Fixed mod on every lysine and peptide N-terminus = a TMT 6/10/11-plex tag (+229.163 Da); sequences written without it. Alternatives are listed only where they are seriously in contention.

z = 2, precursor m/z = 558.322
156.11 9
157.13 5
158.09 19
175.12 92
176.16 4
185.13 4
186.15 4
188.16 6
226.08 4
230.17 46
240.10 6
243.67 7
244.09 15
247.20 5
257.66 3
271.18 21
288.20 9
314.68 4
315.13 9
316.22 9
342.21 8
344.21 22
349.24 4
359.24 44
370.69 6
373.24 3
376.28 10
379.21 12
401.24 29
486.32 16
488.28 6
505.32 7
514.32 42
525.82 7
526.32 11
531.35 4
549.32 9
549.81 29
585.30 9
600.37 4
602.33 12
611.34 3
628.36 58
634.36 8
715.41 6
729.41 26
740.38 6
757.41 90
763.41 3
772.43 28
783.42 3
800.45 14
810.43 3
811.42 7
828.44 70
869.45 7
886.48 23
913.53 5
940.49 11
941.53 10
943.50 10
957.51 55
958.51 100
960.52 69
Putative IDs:
  NGINEALR | 99%
Modifications: only the fixed ones
Calculated monoisotopic mass: 1114.6298 Da
Matched intensity: 67%
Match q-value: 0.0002
Precursor neutral mass: 1114.629 Da
Peak annotations: 157.13 = internal-AL-CO, 158.09 = y1-NH3, 175.12 = y1, 185.13 = internal-AL, 226.08 = internal-NE-H2O, 230.17 = whole tag, 244.09 = internal-NE, 271.18 = y2-NH3, 288.20 = y2, 315.13 = internal-NEA, 316.22 = a1, 342.21 = y3-NH3, 344.21 = b1, 359.24 = y3, 373.24 = a2, 401.24 = b2, 486.32 = a3, 488.28 = y4, 514.32 = b3, 549.32 = p-H2O++, 549.81 = p-NH3++, 585.30 = y5-NH3, 600.37 = a4, 602.33 = y5, 611.34 = b4-NH3, 628.36 = b4, 715.41 = y6, 729.41 = a5, 740.38 = b5-NH3, 757.41 = b5, 772.43 = y7, 800.45 = a6, 810.43 = b6-H2O, 811.42 = b6-NH3, 828.44 = b6, 913.53 = a7, 941.53 = b7

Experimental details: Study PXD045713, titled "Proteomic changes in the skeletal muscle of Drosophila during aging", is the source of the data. The sample was prepared from Drosophila melanogaster. The sample: run type: fraction series; strain: w1118; material: thorax (skeletal muscle), male; mixed conditions: age 1 week and 8 weeks; fraction: 11. Protease used: trypsin. Acquired on Orbitrap Fusion with HCD.